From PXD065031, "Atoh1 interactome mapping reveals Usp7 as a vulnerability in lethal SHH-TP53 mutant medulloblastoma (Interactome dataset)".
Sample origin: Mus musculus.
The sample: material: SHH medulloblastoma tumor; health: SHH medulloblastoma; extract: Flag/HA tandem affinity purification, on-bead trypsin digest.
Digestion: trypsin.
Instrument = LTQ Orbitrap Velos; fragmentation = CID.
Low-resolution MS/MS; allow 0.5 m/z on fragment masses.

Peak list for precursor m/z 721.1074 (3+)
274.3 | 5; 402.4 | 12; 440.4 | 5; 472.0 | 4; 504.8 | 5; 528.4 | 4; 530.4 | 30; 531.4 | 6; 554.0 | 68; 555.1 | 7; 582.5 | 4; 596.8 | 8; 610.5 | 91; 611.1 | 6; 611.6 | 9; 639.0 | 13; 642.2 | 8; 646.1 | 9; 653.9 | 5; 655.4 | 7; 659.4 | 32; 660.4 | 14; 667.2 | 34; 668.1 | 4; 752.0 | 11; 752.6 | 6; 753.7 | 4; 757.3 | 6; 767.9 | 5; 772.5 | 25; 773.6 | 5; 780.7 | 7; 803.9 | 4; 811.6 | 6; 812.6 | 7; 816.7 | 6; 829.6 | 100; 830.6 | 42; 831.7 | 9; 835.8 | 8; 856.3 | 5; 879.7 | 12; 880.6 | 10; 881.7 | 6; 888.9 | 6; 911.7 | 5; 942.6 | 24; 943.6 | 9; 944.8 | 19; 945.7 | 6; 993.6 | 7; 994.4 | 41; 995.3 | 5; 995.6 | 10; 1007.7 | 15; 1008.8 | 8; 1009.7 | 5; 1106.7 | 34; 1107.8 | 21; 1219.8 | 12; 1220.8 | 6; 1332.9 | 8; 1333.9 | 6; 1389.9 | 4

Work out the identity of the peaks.
y2 +VR = 274.3; y3 +Q = 402.4; y4 +Q = 530.4; y5 +E = 659.4; y6 +L = 772.5; y7 +G = 829.6; y8 +L = 942.6; y8^2 = 472.0; y9^2 +I = 528.4; y11^2 +QV = 642.2; y16^2 = 911.7; b7 = 780.7; b8 +V = 879.7; b9 +Q = 1007.7; b10 +V = 1106.7; b10^2 = 554.0; b11 +I = 1219.8; b11^2 = 610.5; b12 +L = 1332.9; b12^2 = 667.2; b13 +G = 1389.9; b14^2 +L = 752.0; b15^2 +E = 816.7; b17^2 +QQ = 944.8; b18^2 +V = 994.4; y7-H2O = 811.6; y4 isotope = 531.4; y5 isotope = 660.4; y6 isotope = 773.6; y7 isotope = 830.6; y8 isotope = 943.6; b9 isotope = 1008.8; b10 isotope = 1107.8; b11 isotope = 1220.8; b12 isotope = 1333.9

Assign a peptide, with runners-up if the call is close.
LLILQQAVQVILGLEQQVR
Assignment confidence: 99%
Competing matches: n/a

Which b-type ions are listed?
b7, b8, b9, b10, b11, b12, b13, b14, b15, b17 and b18.

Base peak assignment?
The peak at m/z 829.6 comes from y7, that is, the last 7 residues (GLEQQVR), charge 1+.

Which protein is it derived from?
Isoform E47 of Transcription factor E2-alpha (Tcf3, P15806-2), residues 583 to 601; number of other genes with the same peptide: 1.

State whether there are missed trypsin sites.
It has none.